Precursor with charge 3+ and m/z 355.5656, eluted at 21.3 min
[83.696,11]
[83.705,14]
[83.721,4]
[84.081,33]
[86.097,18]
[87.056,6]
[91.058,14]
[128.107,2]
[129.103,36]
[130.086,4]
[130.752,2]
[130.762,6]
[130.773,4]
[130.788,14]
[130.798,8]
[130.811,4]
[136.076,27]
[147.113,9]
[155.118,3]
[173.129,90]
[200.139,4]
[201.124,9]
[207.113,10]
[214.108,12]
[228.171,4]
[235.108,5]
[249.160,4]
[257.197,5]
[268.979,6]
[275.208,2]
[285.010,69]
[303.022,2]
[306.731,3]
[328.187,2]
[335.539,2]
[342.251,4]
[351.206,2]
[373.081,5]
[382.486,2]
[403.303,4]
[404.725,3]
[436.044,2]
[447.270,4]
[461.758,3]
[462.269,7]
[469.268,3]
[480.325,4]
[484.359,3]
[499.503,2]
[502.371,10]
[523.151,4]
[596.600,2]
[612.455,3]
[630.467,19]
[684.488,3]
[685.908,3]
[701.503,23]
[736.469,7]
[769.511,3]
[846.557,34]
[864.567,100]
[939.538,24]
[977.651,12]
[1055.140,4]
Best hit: SLYAKVKKK, confident, 99%
Molecular formula: C50H89N13O12
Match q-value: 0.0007
Species: Homo sapiens
Neutral mass: 1063.675 Da
Ions assigned: 147.113 [y1+]; 275.208 [y2+]; 403.303 [y3+]; 502.371 [y4+]; 630.467 [y5+]; 701.503 [y6+]; 864.567 [y7+]; 977.651 [y8+]; 201.124 [b2+]; 129.103 [y1-H2O+]; 130.086 [y1-NH3+]; 257.197 [y2-H2O+]; 484.359 [y4-H2O+]; 173.129 [a2+]; 200.139 [int. AK]; 207.113 [int. YA-CO]; 228.171 [int. KV]; 235.108 [int. YA]; 462.269 [int. YAKV]; 84.081 [imm. K-NH3]; 86.097 [imm. L/I]; 136.076 [imm. Y]

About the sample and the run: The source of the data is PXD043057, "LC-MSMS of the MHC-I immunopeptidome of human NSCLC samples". Species sampled: Homo sapiens. Sample conditions: material: lung tumor tissue; clinical group: non-small cell lung carcinoma; extract: MHC class I immunoprecipitation (W6/32), eluted peptides. There was no protease digestion in this experiment. MS/MS acquired on orbitrap.